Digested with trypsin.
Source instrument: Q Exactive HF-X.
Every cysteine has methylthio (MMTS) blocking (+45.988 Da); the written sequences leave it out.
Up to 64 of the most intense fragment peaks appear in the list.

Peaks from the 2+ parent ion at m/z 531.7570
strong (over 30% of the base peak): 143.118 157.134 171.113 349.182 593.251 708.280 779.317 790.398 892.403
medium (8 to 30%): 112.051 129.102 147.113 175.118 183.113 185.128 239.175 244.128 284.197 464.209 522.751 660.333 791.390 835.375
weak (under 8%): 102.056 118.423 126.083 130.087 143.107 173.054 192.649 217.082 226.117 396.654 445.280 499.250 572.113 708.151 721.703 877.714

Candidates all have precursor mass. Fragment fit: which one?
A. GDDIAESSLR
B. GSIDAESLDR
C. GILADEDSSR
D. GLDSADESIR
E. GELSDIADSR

(C)
Ion types: b and y; matched: 2 for A, 1 for B, 9 for C, 3 for D and 1 for E.

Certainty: confident, 99%
Peak identities: 779.317: y7, 143.118: a2, 708.280: y6, 892.403: y8, 349.182: y3, 593.251: y5, 171.113: b2, 157.134: int. LA-CO, 284.197: b3, 464.209: y4, 185.128: int. LA, 175.118: y1, 522.751: precursor-H2O++, 102.056: imm. E